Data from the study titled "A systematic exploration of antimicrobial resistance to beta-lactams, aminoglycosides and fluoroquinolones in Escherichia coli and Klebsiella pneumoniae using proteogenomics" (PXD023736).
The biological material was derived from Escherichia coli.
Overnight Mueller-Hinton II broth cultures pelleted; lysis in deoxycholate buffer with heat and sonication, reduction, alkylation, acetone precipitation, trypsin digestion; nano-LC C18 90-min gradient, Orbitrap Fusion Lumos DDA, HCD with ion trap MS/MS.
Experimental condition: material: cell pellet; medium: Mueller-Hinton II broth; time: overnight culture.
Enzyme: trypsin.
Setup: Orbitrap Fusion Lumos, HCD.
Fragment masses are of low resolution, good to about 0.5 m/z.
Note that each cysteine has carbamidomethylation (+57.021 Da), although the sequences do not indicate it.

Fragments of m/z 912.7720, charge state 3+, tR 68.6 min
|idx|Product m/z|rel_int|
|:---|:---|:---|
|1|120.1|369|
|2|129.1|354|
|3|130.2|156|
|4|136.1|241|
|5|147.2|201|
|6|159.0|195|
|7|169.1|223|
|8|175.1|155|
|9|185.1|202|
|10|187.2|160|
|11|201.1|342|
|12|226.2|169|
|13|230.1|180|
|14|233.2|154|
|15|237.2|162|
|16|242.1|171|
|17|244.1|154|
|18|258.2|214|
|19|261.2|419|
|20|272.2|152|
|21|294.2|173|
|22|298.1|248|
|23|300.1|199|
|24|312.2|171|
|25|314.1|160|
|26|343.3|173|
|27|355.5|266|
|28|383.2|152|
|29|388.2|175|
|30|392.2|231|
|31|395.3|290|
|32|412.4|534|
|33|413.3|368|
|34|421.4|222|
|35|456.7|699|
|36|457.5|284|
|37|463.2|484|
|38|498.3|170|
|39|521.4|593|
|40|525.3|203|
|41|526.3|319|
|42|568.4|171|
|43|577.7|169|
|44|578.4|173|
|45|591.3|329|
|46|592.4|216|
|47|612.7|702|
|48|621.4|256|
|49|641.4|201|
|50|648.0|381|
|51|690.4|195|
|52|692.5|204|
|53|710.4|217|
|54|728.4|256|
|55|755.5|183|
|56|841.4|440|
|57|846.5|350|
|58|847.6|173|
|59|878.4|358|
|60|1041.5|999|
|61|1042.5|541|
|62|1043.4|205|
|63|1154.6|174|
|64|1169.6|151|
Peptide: HVN(+0.98)GTMSLAELSAAALQYSDNVAMNK
Conf.: strong, 90%
Runners-up: -
Modifications: deamidation on N3; Formula: C115H186N32O41S2; Monoisotopic mass: 2735.2895 Da; Share of listed intensity explained: 41%; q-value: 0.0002; Taxon: Escherichia coli
Assigned peaks:
* 1041.5 = y9 or b10
* 456.7 = b9(2+)
* 521.4 = b10(2+) or y9(2+)
* 463.2 = y4
* 841.4 = b8
* 261.2 = y2
* 648.0 = b13-H2O(2+)
* 878.4 = y8
* 129.1 = y1-H2O
* 621.4 = b12(2+)
* 728.4 = b7
* 136.1 = immonium Y
* 392.2 = y3
* 421.4 = b8(2+)
* 710.4 = b7-H2O
* 692.5 = b14(2+)
* 641.4 = b6
* 147.2 = y1
* 1154.6 = b11
* 237.2 = b2
* 1169.6 = y10